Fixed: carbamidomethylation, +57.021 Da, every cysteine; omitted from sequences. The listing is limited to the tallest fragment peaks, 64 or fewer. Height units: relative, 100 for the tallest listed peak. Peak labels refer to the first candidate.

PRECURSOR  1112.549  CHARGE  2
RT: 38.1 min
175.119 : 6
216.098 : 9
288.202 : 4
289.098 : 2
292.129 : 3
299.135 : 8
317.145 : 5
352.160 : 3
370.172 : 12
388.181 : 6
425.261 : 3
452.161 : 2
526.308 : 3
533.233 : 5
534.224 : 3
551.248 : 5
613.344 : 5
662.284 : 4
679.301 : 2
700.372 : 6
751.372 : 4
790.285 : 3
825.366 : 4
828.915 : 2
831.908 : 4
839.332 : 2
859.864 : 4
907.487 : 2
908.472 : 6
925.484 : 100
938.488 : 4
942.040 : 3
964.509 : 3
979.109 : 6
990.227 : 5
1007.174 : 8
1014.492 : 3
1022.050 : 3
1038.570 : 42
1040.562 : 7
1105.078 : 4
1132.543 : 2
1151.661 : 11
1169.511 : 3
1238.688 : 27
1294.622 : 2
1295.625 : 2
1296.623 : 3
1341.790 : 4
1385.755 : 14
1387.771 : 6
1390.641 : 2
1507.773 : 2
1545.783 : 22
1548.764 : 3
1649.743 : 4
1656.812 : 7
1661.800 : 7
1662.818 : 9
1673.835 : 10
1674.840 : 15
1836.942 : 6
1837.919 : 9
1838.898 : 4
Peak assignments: 175.119: y1 +R, 288.202: y2 +I, 425.261: y3 +H, 526.308: y4 +T, 613.344: y5 +S, 700.372: y6 +S, 925.484: y8 +PQ, 1038.570: y9 +L, 1151.661: y10 +I, 1238.688: y11 +S, 1385.755: y12 +F, 1545.783: y13 +C, 1673.835: y14 +Q, 216.098: b2 +TN, 317.145: b3 +T, 388.181: b4 +A, 551.248: b5 +Y, 679.301: b6 +Q, 839.332: b7 +C, 907.487: y8-H2O, 908.472: y8-NH3, 1656.812: y14-NH3, 828.915: y14-NH3^2, 299.135: b3-H2O, 370.172: b4-H2O, 533.233: b5-H2O, 534.224: b5-NH3, 662.284: b6-NH3, 289.098: int QC, 292.129: int YQ, 452.161: int YQC, 1674.840: y14 M+1
Likeliest peptide: TNTAYQCFSILPQSSTHIR (high)
Elemental formula: C96H150N28O31S
Calculated mass: 2223.0743 Da
Matched intensity: 72%
Bond coverage: 16 of 18
Organism: Homo sapiens
Measured neutral mass: 2223.083 Da

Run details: The sample is from Homo sapiens. The study asks how SIRT6 and the anaphase-promoting complex (APC/C) regulate each other during mitosis. HEK293T cells stably expressing FLAG-tagged SIRT6 or an empty vector were arrested in mitosis with paclitaxel, and anti-FLAG immunoprecipitates were analysed by affinity purification mass spectrometry to find SIRT6 interaction partners. Sample details: strain: HEK293T; material: cells; treatment: paclitaxel (mitotic arrest); time: mitosis; medium: DMEM with 10% fetal bovine serum; extract: anti-FLAG immunoprecipitation, in-gel digest. The proteins underwent trypsin digestion. The instrument was Q Exactive HF, and the fragmentation method was HCD.